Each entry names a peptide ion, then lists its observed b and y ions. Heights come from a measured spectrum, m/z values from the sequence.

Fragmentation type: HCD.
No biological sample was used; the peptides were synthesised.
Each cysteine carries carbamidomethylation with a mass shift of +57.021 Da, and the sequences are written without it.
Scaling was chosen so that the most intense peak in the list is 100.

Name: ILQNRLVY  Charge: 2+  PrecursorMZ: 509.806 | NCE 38
182.081,17 <y1>
227.175,13 <b2>
281.150,3 <y2>
313.193,8 <b5++>
550.335,3 <y4>
625.378,37 <b5>
664.378,26 <y5>
738.462,13 <b6>
792.436,100 <y6>
837.531,4 <b7>
905.520,48 <y7>

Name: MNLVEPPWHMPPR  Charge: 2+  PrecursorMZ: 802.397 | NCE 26
175.119,12 <y1>
246.091,26 <b2>
272.172,6 <y2>
359.175,33 <b3>
369.224,35 <y3>
458.243,19 <b4>
500.265,11 <y4>
509.258,57 <y8++>
573.779,6 <y9++>
587.286,16 <b5>
920.456,11 <y7>
1017.509,100 <y8>
1104.530,7 <b9>
1146.551,37 <y9>
1235.570,21 <b10>
1245.620,22 <y10>

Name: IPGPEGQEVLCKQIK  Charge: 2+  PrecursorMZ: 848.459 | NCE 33
147.113,4 <y1>
211.144,7 <b2>
260.197,8 <y2>
268.166,1 <b3>
388.255,7 <y3>
494.261,2 <b5>
516.350,7 <y4>
601.832,3 <y10++>
666.353,2 <y11++>
676.381,10 <y5>
714.879,22 <y12++>
718.864,14 <b13++>
743.390,25 <y13++>
775.406,4 <b14++>
789.465,10 <y6>
791.917,100 <y14++>
808.384,4 <b8>
888.534,7 <y7>
907.452,13 <b9>
1017.576,9 <y8>
1020.536,6 <b10>
1145.635,2 <y9>
1180.567,3 <b11>
1202.656,12 <y10>
1308.662,3 <b12>
1331.699,3 <y11>
1428.752,3 <y12>
1436.720,1 <b13>
1485.773,14 <y13>
1582.826,2 <y14>

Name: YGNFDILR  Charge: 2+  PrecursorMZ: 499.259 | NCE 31
175.119,16 <y1>
221.092,28 <b2>
288.203,15 <y2>
332.195,1 <y5++>
335.135,16 <b3>
401.287,33 <y3>
482.203,1 <b4>
516.314,40 <y4>
597.230,1 <b5>
663.382,40 <y5>
777.425,50 <y6>
834.447,100 <y7>

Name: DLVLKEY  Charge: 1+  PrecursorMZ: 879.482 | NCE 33
229.118,75 <b2>
311.124,4 <y2>
328.187,100 <b3>
439.219,37 <y3>
441.271,13 <b4>
552.303,14 <y4>
651.371,3 <y5>
698.408,28 <b6>